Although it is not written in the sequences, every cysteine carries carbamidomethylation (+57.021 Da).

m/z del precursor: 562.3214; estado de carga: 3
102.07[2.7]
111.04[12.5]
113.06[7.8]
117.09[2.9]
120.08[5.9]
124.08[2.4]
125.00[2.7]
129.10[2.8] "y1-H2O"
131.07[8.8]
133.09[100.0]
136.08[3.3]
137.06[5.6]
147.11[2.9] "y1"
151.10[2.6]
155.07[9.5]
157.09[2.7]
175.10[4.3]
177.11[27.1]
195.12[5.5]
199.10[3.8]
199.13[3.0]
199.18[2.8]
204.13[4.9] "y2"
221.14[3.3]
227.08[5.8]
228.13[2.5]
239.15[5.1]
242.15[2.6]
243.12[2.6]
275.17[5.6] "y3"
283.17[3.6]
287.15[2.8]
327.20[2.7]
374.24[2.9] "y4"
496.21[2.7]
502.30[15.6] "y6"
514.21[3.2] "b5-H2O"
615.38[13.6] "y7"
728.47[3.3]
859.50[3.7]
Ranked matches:
1. ESESVLLGAAILGAVAGK (0.90)
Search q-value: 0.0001
Residues whose order the peaks leave open: E1-I11, G13-A14

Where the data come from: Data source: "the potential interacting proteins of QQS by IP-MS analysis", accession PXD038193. The sample was taken from Arabidopsis thaliana. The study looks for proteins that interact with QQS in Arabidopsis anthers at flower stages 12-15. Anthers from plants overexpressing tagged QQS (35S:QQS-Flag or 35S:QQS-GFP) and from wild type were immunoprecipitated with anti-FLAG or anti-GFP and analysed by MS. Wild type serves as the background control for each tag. The sample: material: anthers; time: flower stage 12-15; genotype: wild type; extract: anti-FLAG immunoprecipitation. Digestion of the proteins employed trypsin. Instrument: LTQ, HCD.